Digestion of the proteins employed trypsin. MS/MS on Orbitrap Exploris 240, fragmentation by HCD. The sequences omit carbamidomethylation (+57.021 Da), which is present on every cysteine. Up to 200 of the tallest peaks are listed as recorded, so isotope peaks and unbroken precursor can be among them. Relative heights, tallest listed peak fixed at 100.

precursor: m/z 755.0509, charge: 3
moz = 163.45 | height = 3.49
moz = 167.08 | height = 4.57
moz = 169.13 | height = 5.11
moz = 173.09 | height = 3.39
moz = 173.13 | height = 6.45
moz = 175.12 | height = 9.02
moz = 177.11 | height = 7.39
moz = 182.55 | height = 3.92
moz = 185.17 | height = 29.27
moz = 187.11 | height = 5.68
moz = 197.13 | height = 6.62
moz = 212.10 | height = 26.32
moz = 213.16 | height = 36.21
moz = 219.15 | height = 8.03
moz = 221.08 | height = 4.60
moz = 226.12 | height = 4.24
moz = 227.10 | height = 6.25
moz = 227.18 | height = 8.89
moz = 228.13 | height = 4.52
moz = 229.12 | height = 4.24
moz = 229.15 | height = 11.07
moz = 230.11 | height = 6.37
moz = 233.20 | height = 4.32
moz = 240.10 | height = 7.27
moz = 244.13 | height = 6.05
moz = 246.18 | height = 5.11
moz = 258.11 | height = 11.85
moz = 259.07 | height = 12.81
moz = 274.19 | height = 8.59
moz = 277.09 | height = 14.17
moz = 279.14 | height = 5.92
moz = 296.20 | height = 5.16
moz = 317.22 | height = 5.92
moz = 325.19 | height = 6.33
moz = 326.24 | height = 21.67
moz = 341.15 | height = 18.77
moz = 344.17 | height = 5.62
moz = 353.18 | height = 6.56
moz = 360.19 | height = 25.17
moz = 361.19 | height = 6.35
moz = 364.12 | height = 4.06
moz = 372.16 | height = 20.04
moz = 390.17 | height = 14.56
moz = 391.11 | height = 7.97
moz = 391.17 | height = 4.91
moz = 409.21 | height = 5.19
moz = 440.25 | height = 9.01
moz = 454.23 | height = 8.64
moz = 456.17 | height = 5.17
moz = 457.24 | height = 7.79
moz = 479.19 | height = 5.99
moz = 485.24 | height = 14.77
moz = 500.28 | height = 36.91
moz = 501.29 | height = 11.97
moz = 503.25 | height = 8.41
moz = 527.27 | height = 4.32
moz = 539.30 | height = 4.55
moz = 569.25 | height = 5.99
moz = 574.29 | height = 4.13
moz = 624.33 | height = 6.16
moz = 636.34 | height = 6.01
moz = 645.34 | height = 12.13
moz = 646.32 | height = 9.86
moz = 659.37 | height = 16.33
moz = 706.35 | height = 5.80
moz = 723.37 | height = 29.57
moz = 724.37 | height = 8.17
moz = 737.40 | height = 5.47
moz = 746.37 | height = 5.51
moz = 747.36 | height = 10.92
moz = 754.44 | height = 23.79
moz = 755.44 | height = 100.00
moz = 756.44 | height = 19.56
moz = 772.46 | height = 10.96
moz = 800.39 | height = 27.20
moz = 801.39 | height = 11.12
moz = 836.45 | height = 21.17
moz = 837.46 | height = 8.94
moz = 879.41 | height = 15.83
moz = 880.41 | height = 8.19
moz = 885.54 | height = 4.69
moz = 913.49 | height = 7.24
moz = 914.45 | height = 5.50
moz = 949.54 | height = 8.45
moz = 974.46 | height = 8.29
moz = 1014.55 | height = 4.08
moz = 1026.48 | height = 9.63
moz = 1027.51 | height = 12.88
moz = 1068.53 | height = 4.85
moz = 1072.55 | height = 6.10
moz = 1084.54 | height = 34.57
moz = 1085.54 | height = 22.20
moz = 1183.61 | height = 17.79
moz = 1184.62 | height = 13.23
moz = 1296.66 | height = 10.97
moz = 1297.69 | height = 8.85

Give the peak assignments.
246.18 y2 +VK, 317.22 y3 +A, 636.34 y6 +TM(ox)A, 723.37 y7 +S, 836.45 y8 +L, 949.54 y9 +L, 645.34 y12++ +PNE, 277.09 b2 +EM(ox), 390.17 b3 +L, 503.25 b4 +I, 574.29 b5 +A, 974.46 b9, 229.15 y2-NH3, 659.37 y7-CH4SO, 706.35 y7-NH3, 353.18 y7-H2O++, 772.46 y8-CH4SO, 259.07 b2-H2O, 372.16 b3-H2O, 485.24 b4-H2O, 341.15 internal PNE, 391.17 internal TM(ox)AA, 456.17 internal DPNE, 724.37 y7 M+1, 837.46 y8 M+1

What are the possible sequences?
EM(ox)LIADGIDPNELLSTM(ox)AAVK
Conf.: 90%

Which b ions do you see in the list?
b2, b3, b4, b5 and b9.

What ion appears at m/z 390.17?
m/z 390.17 is labelled b3, which refers to the first 3 residues (EML), charge 1+.

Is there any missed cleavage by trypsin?
No missed cleavages.

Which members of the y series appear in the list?
y2, y3, y6, y7, y8, y9 and y12.